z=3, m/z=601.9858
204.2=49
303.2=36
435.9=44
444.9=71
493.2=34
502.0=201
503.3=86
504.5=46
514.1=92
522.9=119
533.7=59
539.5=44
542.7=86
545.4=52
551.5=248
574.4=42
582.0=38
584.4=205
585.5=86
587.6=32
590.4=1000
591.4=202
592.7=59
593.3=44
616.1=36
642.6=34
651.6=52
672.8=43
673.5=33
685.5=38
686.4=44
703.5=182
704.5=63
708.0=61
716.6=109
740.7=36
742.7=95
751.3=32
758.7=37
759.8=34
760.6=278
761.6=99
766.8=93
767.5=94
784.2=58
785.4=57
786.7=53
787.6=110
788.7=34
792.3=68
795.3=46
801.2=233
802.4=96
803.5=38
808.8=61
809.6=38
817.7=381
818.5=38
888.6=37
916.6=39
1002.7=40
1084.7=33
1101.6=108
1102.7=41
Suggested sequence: GITTSNEVNQGISSLVGK
Chance of being right: 0.99
Formula: C75H130N22O29; Calculated mass: 1802.9374 Da; Precursor error: -1.0 ppm; Intensity explained: 64%; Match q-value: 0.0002; Protein: ABC-type transport system, sugar-family extracellular solute-binding protein (CD630_08730, Q18A65); Protein positions: 212-229; Species: Clostridioides difficile; Observed mass: 1802.936 Da; Residues the ladder does not order: G1-I2, S5-N6, E7-V8, S14-L15, G17-K18
Identified fragments:
204.2=49 (y2)
303.2=36 (y3)
435.9=44 (n/a)
444.9=71 (y9^2)
493.2=34 (n/a)
502.0=201 (y10^2)
503.3=86 (y5)
504.5=46 (n/a)
514.1=92 (n/a)
522.9=119 (b10^2)
533.7=59 (n/a)
539.5=44 (n/a)
542.7=86 (n/a)
545.4=52 (n/a)
551.5=248 (y11^2 or b11^2)
574.4=42 (b6)
582.0=38 (n/a)
584.4=205 (n/a)
585.5=86 (n/a)
587.6=32 (n/a)
590.4=1000 (y6)
591.4=202 (y6 isotope)
592.7=59 (n/a)
593.3=44 (n/a)
616.1=36 (y12^2)
642.6=34 (n/a)
651.6=52 (n/a)
672.8=43 (n/a)
673.5=33 (n/a)
685.5=38 (n/a)
686.4=44 (n/a)
703.5=182 (y7)
704.5=63 (y7 isotope)
708.0=61 (n/a)
716.6=109 (y14^2)
740.7=36 (n/a)
742.7=95 (b15-H2O^2)
751.3=32 (n/a)
758.7=37 (n/a)
759.8=34 (n/a)
760.6=278 (y8)
761.6=99 (y8 isotope)
766.8=93 (y15^2)
767.5=94 (n/a)
784.2=58 (n/a)
785.4=57 (b8-NH3)
786.7=53 (n/a)
787.6=110 (n/a)
788.7=34 (n/a)
792.3=68 (n/a)
795.3=46 (n/a)
801.2=233 (b16^2)
802.4=96 (n/a)
803.5=38 (n/a)
808.8=61 (n/a)
809.6=38 (n/a)
817.7=381 (y16^2)
818.5=38 (n/a)
888.6=37 (y9)
916.6=39 (b9)
1002.7=40 (y10)
1084.7=33 (n/a)
1101.6=108 (y11 or b11)
1102.7=41 (n/a)

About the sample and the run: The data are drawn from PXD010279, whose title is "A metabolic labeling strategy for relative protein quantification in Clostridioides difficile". The origin of the sample is Clostridioides difficile 630. Cleavage enzyme: trypsin. Instrument used: LTQ Orbitrap Velos. Fragmentation used: CID. Fragments were measured at unit resolution, so match them within 0.5 m/z.